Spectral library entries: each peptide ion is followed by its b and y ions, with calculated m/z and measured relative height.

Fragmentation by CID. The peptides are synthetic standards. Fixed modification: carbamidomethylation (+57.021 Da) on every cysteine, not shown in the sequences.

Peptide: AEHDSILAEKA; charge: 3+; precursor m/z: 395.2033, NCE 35
• 174.100:1 y3^2+
• 201.087:3 b2
• 209.618:7 y4^2+
• 218.150:2 y2
• 227.090:1 b4^2+
• 266.160:73 y5^2+
• 322.703:1 y6^2+
• 327.148:23 b6^2+
• 338.146:1 b3
• 347.193:16 y3
• 366.219:2 y7^2+
• 383.690:68 b7^2+
• 418.230:100 y4
• 419.209:29 b8^2+
• 453.173:1 b4
• 483.730:1 b9^2+
• 492.261:1 y9^2+
• 531.314:50 y5
• 540.205:3 b5
• 547.777:4 b10^2+
• 556.783:1 y10^2+
• 644.398:1 y6
• 653.289:40 b6
• 766.373:4 b7
• 966.453:1 b9

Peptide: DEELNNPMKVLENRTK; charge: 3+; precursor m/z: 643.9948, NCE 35
• 245.077:14 b2
• 248.160:1 y2
• 324.177:1 y5^2+
• 374.119:13 b3
• 380.719:3 y6^2+
• 404.262:1 y3
• 430.253:2 y7^2+
• 487.203:5 b4
• 494.301:2 y8^2+
• 518.305:11 y4
• 536.242:3 b9^2+
• 601.246:6 b5
• 608.348:26 y10^2+
• 647.347:2 y5
• 665.369:18 y11^2+
• 706.840:1 b12^2+
• 715.289:23 b6
• 722.390:69 y12^2+
• 760.431:10 y6
• 778.932:78 y13^2+
• 812.342:2 b7
• 841.912:4 b14^2+
• 843.454:100 y14^2+
• 859.500:7 y7
• 892.436:7 b15^2+
• 907.975:2 y15^2+
• 943.383:3 b8
• 987.595:1 y8
• 1071.478:2 b9
• 1118.635:1 y9
• 1170.546:4 b10
• 1215.688:1 y10
• 1283.630:1 b11
• 1329.731:1 y11
• 1412.673:1 b12
• 1526.716:1 b13

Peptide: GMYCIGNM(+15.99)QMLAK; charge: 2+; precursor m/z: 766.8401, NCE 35
• 218.150:2 y2
• 331.234:9 y3
• 352.133:4 b3
• 369.188:4 y6^2+
• 426.209:1 y7^2+
• 462.274:9 y4
• 511.262:1 y9^2+
• 512.163:10 b4
• 590.333:9 y5
• 591.277:28 y10^2+
• 625.247:22 b5
• 672.809:48 y11^2+
• 682.269:7 b6
• 737.368:9 y6
• 738.329:10 y12^2+
• 796.312:2 b7
• 851.411:16 y7
• 908.433:100 y8
• 943.347:4 b8
• 1021.517:27 y9
• 1071.406:3 b9
• 1181.548:12 y10
• 1202.446:10 b10
• 1315.530:17 b11
• 1344.611:1 y11
• 1386.567:17 b12

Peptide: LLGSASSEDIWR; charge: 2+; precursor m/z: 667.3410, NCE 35
• 227.175:18 b2
• 284.197:5 b3
• 361.198:19 y2
• 371.229:9 b4
• 403.196:18 y6^2+
• 442.266:10 b5
• 446.712:8 y7^2+
• 474.282:9 y3
• 482.230:5 y8^2+
• 525.746:5 y9^2+
• 529.298:12 b6
• 554.257:33 y10^2+
• 589.309:27 y4
• 610.799:36 y11^2+
• 616.330:15 b7
• 718.352:20 y5
• 745.373:8 b8
• 805.384:40 y6
• 860.400:12 b9
• 892.416:74 y7
• 963.453:35 y8
• 973.484:9 b10
• 1050.485:13 y9
• 1107.506:100 y10
• 1159.563:7 b11
• 1220.591:2 y11

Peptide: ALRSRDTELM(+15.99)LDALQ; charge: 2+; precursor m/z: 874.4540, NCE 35
• 260.160:1 y2
• 331.198:1 y3
• 341.230:2 b3
• 428.262:2 b4
• 446.225:2 y4
• 465.244:3 b8^2+
• 521.786:1 b9^2+
• 559.309:1 y5
• 584.363:3 b5
• 595.303:2 b10^2+
• 651.845:2 b11^2+
• 660.827:3 y11^2+
• 699.390:24 b6
• 704.343:2 y12^2+
• 706.344:2 y6
• 709.359:100 b12^2+
• 744.877:7 b13^2+
• 782.393:3 y13^2+
• 801.419:32 b14^2+
• 819.428:5 y7
• 929.480:4 b8
• 948.471:1 y8
• 1042.564:1 b9
• 1049.518:7 y9
• 1164.545:1 y10
• 1189.599:1 b10
• 1320.646:1 y11
• 1407.678:2 y12
• 1417.710:1 b12
• 1488.748:1 b13
• 1563.780:1 y13
• 1601.832:1 b14